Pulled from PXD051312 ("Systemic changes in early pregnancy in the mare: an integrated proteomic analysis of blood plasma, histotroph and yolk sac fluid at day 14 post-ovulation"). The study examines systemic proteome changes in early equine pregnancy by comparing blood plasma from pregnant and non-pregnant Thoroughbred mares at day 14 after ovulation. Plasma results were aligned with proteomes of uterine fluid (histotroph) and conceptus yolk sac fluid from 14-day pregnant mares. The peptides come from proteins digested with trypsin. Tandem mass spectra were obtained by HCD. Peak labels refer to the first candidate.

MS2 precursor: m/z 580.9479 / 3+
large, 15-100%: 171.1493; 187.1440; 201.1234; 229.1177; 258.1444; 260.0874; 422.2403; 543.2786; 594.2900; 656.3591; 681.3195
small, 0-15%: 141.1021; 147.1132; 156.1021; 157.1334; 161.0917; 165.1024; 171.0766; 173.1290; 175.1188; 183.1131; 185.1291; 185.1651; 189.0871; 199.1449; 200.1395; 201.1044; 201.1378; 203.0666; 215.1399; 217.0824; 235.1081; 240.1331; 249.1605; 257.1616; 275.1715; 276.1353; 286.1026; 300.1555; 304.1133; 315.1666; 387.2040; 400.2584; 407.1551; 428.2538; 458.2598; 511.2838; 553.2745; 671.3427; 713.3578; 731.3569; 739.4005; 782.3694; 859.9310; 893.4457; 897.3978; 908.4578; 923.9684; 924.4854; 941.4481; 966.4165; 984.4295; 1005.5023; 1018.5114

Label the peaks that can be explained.
y1 = 147.1132, y2 = 275.1715, y3 = 422.2403, y5 = 594.2900, y6 = 681.3195, y7 = 782.3694, y8 = 897.3978, y9 = 984.4295, b2 = 229.1177, b3 = 300.1555, b4 = 428.2538, b5 = 543.2786, b6 = 656.3591, y2-H2O = 257.1616, y2-NH3 = 258.1444, y9-H2O = 966.4165, b7-H2O = 739.4005, a2 = 201.1234, a4 = 400.2584, int. LA-CO = 157.1334, int. TS-CO = 161.0917, int. TS-H2O = 171.0766, int. LA = 185.1291, int. IT-CO = 187.1440, int. TS = 189.0871, int. AK = 200.1395, int. SD = 203.0666, int. IT = 215.1399, int. DT = 217.0824, int. SGD = 260.0874, int. FQ = 276.1353, int. TSD-H2O = 286.1026, int. TSD = 304.1133, int. AKD = 315.1666, int. SGDF = 407.1551, int. KDIT = 458.2598

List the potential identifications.
DLAKDITSDTSGDFQK [0.99]

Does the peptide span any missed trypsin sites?
1, C-terminal to K4.

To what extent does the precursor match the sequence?
The error is +0.3 ppm relative to the theoretical m/z of 580.9477.

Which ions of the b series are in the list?
b2, b3, b4, b5 and b6.